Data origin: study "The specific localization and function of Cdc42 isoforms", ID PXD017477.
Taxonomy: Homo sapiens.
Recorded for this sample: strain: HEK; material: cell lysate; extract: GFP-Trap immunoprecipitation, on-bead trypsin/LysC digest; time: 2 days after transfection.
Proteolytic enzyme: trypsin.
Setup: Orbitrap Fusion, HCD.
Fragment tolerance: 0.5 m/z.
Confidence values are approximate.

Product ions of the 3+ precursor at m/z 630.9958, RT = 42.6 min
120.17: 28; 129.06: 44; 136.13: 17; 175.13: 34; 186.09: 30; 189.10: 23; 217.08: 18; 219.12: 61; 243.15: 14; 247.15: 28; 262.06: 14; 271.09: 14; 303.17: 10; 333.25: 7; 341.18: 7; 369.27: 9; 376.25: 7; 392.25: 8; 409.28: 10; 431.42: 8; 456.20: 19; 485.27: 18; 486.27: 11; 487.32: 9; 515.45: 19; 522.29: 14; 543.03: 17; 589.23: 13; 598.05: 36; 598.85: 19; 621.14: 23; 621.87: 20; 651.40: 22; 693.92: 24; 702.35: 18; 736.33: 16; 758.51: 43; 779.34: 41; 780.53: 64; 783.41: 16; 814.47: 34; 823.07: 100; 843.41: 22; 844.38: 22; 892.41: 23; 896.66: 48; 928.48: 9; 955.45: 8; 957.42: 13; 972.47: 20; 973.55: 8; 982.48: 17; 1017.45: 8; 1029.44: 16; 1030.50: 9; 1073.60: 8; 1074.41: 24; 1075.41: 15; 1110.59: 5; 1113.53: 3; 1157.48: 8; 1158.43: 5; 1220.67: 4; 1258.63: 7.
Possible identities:
1) VFEEKTQHLQELFSR, probability 0.99
Modifications: none | Bond coverage: 14 of 14 | Protein: Probable ATP-dependent RNA helicase DDX20 (DDX20, Q9UHI6) | Position in protein: 292-306 | Protein's organism: Homo sapiens | Order not shown by the fragments: none
Fragment ions: 120.17 imm(F); 175.13 y1; 219.12 a2; 247.15 b2; 262.06 y2; 376.25 b3; 392.25 y3-NH3; 409.28 y3; 515.45 y8++; 522.29 y4; 598.05 y14+++; 621.14 b10++ or y10-H2O++; 651.40 y5; 693.92 y11++; 758.51 y12++; 779.34 y6; 823.07 y13++; 892.41 y7; 896.66 y14++; 982.48 b8-NH3; 1029.44 y8; 1030.50 y8 isotope; 1157.48 y9; 1158.43 y9 isotope; 1258.63 y10